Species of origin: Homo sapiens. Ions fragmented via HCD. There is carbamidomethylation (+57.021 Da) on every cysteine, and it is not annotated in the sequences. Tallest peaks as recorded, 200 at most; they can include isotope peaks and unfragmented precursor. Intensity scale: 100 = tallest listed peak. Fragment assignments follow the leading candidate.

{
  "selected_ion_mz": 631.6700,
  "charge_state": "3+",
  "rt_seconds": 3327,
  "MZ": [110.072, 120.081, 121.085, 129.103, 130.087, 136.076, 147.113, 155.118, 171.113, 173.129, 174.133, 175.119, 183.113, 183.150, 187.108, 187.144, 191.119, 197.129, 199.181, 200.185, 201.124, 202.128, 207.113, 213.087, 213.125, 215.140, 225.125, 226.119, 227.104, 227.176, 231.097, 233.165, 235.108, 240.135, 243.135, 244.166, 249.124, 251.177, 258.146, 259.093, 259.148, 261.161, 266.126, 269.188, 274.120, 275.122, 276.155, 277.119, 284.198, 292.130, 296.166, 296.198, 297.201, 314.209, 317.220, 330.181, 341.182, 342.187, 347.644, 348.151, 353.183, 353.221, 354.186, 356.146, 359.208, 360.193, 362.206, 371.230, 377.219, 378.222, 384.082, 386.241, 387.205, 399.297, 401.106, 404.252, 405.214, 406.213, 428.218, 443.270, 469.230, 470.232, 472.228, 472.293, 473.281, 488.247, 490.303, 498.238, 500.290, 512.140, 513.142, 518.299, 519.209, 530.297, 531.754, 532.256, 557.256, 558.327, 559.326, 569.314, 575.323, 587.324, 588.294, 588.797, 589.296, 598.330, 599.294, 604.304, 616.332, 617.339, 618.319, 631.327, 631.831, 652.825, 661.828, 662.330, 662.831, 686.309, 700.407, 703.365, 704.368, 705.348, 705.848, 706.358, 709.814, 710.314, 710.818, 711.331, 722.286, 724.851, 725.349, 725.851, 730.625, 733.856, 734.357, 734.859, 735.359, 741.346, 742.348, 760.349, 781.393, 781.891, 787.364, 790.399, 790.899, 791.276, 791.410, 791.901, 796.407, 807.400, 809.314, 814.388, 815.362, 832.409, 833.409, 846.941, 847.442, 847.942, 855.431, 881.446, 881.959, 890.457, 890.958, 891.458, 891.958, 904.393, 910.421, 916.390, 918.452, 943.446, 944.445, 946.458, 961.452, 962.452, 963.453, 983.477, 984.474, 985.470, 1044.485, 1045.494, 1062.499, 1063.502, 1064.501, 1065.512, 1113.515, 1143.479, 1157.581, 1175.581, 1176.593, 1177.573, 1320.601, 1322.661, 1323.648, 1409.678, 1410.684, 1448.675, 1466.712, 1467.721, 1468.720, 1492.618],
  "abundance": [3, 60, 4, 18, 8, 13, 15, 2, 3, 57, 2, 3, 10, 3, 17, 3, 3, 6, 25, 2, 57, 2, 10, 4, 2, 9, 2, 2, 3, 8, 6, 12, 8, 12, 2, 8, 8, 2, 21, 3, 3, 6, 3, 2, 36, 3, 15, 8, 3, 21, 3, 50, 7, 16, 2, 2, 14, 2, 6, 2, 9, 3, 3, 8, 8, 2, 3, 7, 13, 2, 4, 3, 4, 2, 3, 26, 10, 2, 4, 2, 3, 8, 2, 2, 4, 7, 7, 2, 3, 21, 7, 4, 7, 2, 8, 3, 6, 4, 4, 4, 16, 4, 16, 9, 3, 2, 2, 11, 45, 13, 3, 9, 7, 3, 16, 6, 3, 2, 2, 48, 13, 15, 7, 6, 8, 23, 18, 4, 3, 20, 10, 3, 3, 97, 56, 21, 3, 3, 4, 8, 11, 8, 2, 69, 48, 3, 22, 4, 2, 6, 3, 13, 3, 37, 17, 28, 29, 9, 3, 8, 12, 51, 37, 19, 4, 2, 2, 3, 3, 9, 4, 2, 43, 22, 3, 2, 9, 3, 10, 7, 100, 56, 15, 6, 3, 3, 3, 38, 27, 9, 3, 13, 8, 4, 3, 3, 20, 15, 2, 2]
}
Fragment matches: imm F = 120.081, imm F isotope = 121.085, y1-H2O = 129.103, y1-NH3 = 130.087, y1 = 147.113, int. LG = 171.113, a2 = 173.129, a2 isotope = 174.133, b2-H2O = 183.113, int. LT-CO = 187.144, int. LT-H2O = 197.129, int. LL-CO = 199.181, int. LL-CO isotope = 200.185, b2 = 201.124, b2 isotope = 202.128, int. SF-CO = 207.113, int. PD = 213.087, int. LT = 215.140, int. LL = 227.176, int. TE = 231.097, int. FL-CO = 233.165, int. SF = 235.108, y2-H2O = 258.146, int. EE = 259.093, y2-H2O isotope = 259.148, int. FL = 261.161, int. GSF-H2O = 274.120, int. GSF-H2O isotope = 275.122, y2 = 276.155, int. LLG = 284.198, int. GSF = 292.130, b3-H2O = 296.198, b3-H2O isotope = 297.201, b3 = 314.209, int. PDK = 341.182, int. PDK isotope = 342.187, int. FLT = 362.206, int. SLLG = 371.230, y3-H2O = 386.241, y3 = 404.252, int. LGSF = 405.214, int. LGSF isotope = 406.213, int. SPDK = 428.218, y8-H2O++ = 472.228, y9++ = 531.754, y9++ isotope = 532.256, y10++ = 588.294, y10++ isotope = 588.797, y10++ 2nd isotope = 589.296, y5 = 616.332, y5 isotope = 617.339, y11-H2O++ = 652.825, y11++ = 661.828, y11++ isotope = 662.330, y11++ 2nd isotope = 662.831, b7-H2O = 700.407, y6 = 703.365, y6 isotope = 704.368, y12++ = 705.348, y12++ isotope = 705.848, y13-H2O++ = 724.851, y13-H2O++ isotope = 725.349, y13-H2O++ 2nd isotope = 725.851, y13++ = 733.856, y13++ isotope = 734.357, y13++ 2nd isotope = 734.859, y13++ 3rd isotope = 735.359, y14-H2O++ = 781.393, y14-H2O++ isotope = 781.891, y14++ = 790.399, y14++ isotope = 790.899, y7 = 832.409, y7 isotope = 833.409, y15++ = 846.941, y15++ isotope = 847.442, y15++ 2nd isotope = 847.942, y16-H2O++ = 881.446, y16++ = 890.457, y16++ isotope = 890.958, y16++ 2nd isotope = 891.458, y16++ 3rd isotope = 891.958, y8-H2O = 943.446, y8-H2O isotope = 944.445, y8 = 961.452, y8 isotope = 962.452, y8 2nd isotope = 963.453, y9-H2O = 1044.485, y9-H2O isotope = 1045.494, y9 = 1062.499, y9 isotope = 1063.502, y9 2nd isotope = 1064.501, y9 3rd isotope = 1065.512, y10-H2O = 1157.581, y10 = 1175.581, y10 isotope = 1176.593, y11 = 1322.661, y12 = 1409.678, y12 isotope = 1410.684, y13 = 1466.712, y13 isotope = 1467.721, y13 2nd isotope = 1468.720
ID: ISLLGSFLTEESPDKEK
Reliability: very strong
Precursor error: +5.4 ppm | Backbone bonds with an ion: 15 of 16 | Taxon: Homo sapiens | Order not shown by the fragments: P13-D14